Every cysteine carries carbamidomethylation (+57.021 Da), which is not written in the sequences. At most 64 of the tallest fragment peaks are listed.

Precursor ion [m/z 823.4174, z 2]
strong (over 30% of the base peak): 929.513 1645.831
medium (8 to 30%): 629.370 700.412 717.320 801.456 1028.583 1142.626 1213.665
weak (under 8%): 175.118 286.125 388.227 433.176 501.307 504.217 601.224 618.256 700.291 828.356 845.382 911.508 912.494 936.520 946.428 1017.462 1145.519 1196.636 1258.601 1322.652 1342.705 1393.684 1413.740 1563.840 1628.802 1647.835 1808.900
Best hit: MTAEANVQTAQINVR (99%)
Formula: C67H116N22O24S | Precursor mass error: -3.1 ppm | Explained intensity: 95% | Bonds covered: 12 of 14 | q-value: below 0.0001 | Observed mass: 1644.820 Da
Peak assignments:
175.118 → y1
388.227 → y3
501.307 → y4
629.370 → y5
700.412 → y6
801.456 → y7
929.513 → y8
1028.583 → y9
1142.626 → y10
1213.665 → y11
1342.705 → y12
1413.740 → y13
433.176 → b4
504.217 → b5
618.256 → b6
717.320 → b7
845.382 → b8
946.428 → b9
1017.462 → b10
1145.519 → b11
1258.601 → b12
911.508 → y8-H2O
912.494 → y8-NH3
1196.636 → y11-NH3
286.125 → b3-H2O
601.224 → b6-NH3
700.291 → b7-NH3
828.356 → b8-NH3
1645.831 → p

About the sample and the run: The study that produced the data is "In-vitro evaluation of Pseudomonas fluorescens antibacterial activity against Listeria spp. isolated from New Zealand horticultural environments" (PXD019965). Origin (species): Pseudomonas fluorescens. Conditions of this sample: material: cells; medium: BHI broth; time: 24 h growth; extract: whole-cell lysate, tryptic digest. The peptides come from proteins digested with trypsin. Instrument = TripleTOF 6600.